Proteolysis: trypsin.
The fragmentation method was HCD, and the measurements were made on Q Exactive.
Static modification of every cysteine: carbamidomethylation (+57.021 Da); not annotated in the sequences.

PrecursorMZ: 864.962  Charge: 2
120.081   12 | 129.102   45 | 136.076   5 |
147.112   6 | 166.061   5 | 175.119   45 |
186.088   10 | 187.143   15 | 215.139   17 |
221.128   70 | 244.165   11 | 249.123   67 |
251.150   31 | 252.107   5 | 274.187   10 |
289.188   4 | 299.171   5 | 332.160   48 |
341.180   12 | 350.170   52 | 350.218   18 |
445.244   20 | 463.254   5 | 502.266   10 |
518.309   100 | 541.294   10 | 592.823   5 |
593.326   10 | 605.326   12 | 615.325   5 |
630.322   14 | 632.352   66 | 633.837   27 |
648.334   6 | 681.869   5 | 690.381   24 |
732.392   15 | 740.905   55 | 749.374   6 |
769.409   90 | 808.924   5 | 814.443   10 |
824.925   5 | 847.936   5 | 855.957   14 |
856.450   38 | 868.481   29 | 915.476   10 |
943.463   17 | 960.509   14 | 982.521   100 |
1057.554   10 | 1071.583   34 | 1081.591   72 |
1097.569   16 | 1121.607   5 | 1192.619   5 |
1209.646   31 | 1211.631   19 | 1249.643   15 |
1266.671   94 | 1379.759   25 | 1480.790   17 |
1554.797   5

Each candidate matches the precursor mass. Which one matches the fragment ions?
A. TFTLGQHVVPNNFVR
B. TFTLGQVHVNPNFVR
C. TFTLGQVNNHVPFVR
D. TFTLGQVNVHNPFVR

D. Matched b and y ions per candidate: 18 for A, 21 for B, 22 for C and 25 for D.

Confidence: near certain
Explained peaks: 175.119 = y1; 274.187 = y2; 518.309 = y4; 632.352 = y5; 769.409 = y6; 868.481 = y7; 982.521 = y8; 1081.591 = y9; 541.294 = y9(2+); 1209.646 = y10; 605.326 = y10(2+); 1266.671 = y11; 633.837 = y11(2+); 1379.759 = y12; 690.381 = y12(2+); 1480.790 = y13; 740.905 = y13(2+); 814.443 = y14(2+); 249.123 = b2; 350.170 = b3; 463.254 = b4; 648.334 = b6; 960.509 = b9; 1097.569 = b10; 1554.797 = b14; 615.325 = y5-NH3; 1192.619 = y10-NH3; 1249.643 = y11-NH3; 681.869 = y12-NH3(2+); 732.392 = y13-NH3(2+); 332.160 = b3-H2O; 445.244 = b4-H2O; 502.266 = b5-H2O; 630.322 = b6-H2O; 221.128 = a2; 855.957 = parent-H2O(2+); 856.450 = parent-NH3(2+); 186.088 = internal GQ; 187.143 = internal TL-CO; 215.139 = internal TL; 252.107 = internal HN; 299.171 = internal LGQ; 120.081 = immonium F